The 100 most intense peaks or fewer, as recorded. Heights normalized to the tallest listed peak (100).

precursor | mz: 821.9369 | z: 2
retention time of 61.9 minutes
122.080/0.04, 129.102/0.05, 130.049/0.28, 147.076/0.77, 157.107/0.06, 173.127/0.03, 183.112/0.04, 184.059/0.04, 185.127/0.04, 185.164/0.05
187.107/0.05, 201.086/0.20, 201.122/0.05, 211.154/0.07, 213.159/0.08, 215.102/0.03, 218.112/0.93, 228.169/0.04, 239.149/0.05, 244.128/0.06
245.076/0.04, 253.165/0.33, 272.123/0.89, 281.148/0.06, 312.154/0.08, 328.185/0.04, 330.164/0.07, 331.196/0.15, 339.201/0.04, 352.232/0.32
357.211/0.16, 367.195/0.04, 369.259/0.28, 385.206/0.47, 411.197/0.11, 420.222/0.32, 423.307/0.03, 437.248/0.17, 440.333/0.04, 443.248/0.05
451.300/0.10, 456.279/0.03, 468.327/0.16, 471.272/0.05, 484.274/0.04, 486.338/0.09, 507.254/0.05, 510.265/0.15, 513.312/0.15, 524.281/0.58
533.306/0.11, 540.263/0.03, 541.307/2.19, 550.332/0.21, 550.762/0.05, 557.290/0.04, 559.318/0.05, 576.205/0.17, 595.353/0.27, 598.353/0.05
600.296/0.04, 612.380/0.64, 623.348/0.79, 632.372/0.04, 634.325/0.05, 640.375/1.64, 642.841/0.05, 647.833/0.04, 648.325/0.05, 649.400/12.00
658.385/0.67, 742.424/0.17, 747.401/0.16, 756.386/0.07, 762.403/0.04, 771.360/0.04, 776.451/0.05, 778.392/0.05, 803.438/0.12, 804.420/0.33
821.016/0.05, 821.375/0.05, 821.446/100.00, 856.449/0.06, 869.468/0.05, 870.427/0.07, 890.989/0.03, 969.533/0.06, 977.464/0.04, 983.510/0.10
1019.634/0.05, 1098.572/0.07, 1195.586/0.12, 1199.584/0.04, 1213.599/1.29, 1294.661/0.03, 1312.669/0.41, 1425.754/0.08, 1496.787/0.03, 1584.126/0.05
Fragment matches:
* 1213.599 = b11+
* 218.112 = y2+
* 147.076 = y1+
* 1312.669 = b12+
* 130.049 = y1-NH3+
* 201.086 = y2-NH3+
* 331.196 = y3+
* 1195.586 = b11-H2O+
* 1425.754 = b13+
* 312.154 = b3-H2O+
* 1098.572 = b10+
* 330.164 = b3+
* 756.386 = y14-H2O++
* 969.533 = b9+
* 856.449 = b8+
* 201.122 = b2+
* 443.248 = b4+
* 648.325 = b12-NH3++
* 183.112 = b2-H2O+
* 647.833 = b12-H2O++
* 557.290 = b5+
* 1496.787 = b14+
* 173.127 = a2+
* 540.263 = b5-NH3+
* 1294.661 = b12-H2O+
First choice: ISELNGKNIEDVIAQ
Probability correct: 0.90
Lower-ranked matches: nothing close
PTMs: none
Molecular formula: C70H119N19O26
Precursor mass error: +1.1 ppm
Bonds covered: 11 of 14
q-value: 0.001
Protein match: Large ribosomal subunit protein P2 (RPLP2, P05387)
Residues: 43-57
Taxon: Homo sapiens
Order not fixed by the main ion series: I1-S2, G6-N8

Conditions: Species listed for the study: Homo sapiens and Human immunodeficiency virus 1. Sample conditions: strain: CD4.221-C*12:02; material: B lymphoblastoid cells; treatment: HIV-1 NL4-3 infection; genotype: virus wild type; time: 3 days post infection; extract: HLA class I peptides (W6/32 immunoprecipitation); fraction: odd fraction pool. The peptides were not produced by a protease digestion step. Instrument: Q Exactive HF.